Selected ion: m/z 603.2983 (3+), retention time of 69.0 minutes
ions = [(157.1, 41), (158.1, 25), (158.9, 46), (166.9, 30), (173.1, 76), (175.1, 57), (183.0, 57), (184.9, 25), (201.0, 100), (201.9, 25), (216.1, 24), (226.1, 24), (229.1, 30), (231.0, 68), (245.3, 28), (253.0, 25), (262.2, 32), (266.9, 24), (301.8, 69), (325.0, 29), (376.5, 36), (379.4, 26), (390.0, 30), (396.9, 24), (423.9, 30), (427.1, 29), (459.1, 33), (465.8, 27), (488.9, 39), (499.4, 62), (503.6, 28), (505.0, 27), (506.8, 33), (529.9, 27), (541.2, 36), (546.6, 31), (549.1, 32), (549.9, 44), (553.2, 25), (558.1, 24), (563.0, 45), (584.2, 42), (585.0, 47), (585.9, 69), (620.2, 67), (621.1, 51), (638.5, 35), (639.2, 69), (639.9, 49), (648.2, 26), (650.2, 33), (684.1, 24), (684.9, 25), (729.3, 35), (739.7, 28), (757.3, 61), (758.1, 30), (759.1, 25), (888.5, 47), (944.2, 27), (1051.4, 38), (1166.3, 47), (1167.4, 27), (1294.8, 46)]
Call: VTEAIQDYMHAINFR
Estimated probability: 0.99
Mods: none
Precursor mass error: +0.4 ppm
Explained intensity: 29%
Backbone bonds with an ion: 8 of 14
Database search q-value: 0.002
Annotation:
| m/z | ion |
|---|---|
| 173.1 | a2 |
| 175.1 | y1 |
| 201.0 | b2 |
| 379.4 | b7++ or y6++ |
| 549.1 | y4 |
| 584.2 | y9++ |
| 620.2 | y5 |
| 648.2 | y10++ |
| 739.7 | y12++ |
| 757.3 | y6 or b7 |
| 888.5 | y7 |
| 1051.4 | y8 or b9 |
| 1166.3 | y9 |
| 1167.4 | y9 isotope |
| 1294.8 | y10 |

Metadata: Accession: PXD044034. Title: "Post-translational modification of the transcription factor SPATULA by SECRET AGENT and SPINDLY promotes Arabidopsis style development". Organism: Arabidopsis thaliana. The sample: material: inflorescence. The peptides result from digestion with trypsin. Spectra from Orbitrap Fusion, fragmentation method HCD. Fragment masses are of low resolution, good to about 0.5 m/z.